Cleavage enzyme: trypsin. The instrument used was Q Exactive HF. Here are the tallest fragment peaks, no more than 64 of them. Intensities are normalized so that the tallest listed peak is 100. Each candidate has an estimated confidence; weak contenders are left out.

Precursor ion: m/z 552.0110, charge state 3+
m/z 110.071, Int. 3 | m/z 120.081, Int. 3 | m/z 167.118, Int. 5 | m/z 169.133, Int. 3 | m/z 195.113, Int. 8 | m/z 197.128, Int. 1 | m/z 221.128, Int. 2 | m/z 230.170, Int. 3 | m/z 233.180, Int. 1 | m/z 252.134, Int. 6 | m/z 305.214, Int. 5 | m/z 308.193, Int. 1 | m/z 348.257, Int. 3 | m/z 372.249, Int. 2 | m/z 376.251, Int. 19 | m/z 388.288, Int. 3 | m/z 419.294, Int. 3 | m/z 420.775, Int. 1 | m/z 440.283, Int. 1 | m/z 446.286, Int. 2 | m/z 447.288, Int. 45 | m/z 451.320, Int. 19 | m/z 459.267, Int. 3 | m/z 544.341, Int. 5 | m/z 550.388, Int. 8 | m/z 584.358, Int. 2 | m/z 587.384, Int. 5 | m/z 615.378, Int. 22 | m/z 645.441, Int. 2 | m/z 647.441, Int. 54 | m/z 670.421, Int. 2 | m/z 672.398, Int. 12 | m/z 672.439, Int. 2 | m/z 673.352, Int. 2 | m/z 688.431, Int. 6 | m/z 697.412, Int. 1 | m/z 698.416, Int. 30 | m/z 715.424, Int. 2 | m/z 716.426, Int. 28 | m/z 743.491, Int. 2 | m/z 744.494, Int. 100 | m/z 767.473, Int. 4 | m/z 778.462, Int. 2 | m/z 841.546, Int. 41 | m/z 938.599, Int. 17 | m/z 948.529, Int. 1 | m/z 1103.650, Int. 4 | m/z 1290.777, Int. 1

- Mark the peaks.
  167.118 is int. PP-CO; 169.133 is int. PV-CO; 195.113 is int. PP; 197.128 is int. PV; 305.214 is tag ion; 348.257 is a1; 376.251 is b1; 419.294 is a2; 447.288 is b2; 451.320 is y1; 544.341 is b3; 550.388 is y2; 587.384 is a4; 615.378 is b4; 647.441 is y3; 688.431 is a5; 698.416 is b5-H2O; 716.426 is b5; 744.494 is y4; 841.546 is y5; 938.599 is y6

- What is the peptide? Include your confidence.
  1. (tmtpro)-AAPATPPPPVK(tmtpro) (near certain)

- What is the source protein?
  NCK interacting protein with SH3 domain (Nckipsd, D3ZWX4), residues 227 to 237; the same sequence is also encoded elsewhere (other genes: 1).